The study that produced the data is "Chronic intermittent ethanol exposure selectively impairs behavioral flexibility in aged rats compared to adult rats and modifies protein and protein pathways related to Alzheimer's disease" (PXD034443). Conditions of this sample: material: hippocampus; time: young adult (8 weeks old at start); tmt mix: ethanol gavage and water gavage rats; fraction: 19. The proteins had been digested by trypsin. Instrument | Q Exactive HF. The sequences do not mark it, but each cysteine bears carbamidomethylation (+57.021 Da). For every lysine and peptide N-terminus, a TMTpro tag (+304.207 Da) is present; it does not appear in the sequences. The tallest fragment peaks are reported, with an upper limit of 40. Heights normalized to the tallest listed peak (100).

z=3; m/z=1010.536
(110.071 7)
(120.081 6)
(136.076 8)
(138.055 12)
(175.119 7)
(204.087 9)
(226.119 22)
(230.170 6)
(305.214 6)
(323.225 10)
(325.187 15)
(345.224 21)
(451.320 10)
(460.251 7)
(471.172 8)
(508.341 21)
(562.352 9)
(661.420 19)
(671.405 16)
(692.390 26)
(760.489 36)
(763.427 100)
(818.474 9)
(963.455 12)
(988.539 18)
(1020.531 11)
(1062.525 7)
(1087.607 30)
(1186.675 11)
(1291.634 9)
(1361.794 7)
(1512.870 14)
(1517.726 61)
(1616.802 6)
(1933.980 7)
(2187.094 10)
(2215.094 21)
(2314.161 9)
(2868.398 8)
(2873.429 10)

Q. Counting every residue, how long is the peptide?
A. Number of residues: 25.

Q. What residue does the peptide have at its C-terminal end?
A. R (arginine).

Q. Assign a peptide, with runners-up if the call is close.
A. STQAAPQVVLNVPETQVTCLEN[+0.9840]GLR - 99%

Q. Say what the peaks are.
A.
y1+: 175.119
y3+: 345.224
y4+: 460.251
y8+: 963.455
y9+: 1062.525
y11+: 1291.634
y13+: 1517.726
y14+: 1616.802
b4+: 692.390
b5+: 763.427
b7+: 988.539
b8+: 1087.607
b9+: 1186.675
b12+: 1512.870
int PQ: 226.119
int PQV: 325.187
cleaved tag: 305.214

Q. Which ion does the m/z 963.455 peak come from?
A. Ion: y8+. m/z: 963.455. Corresponds to the last 8 residues (TCLENGLR), charge 1+.

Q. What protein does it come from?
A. Mitochondrial-processing peptidase subunit beta (Pmpcb, Q03346), residues 44 to 68.

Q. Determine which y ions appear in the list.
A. y1, y3, y4, y8, y9, y11, y13 and y14.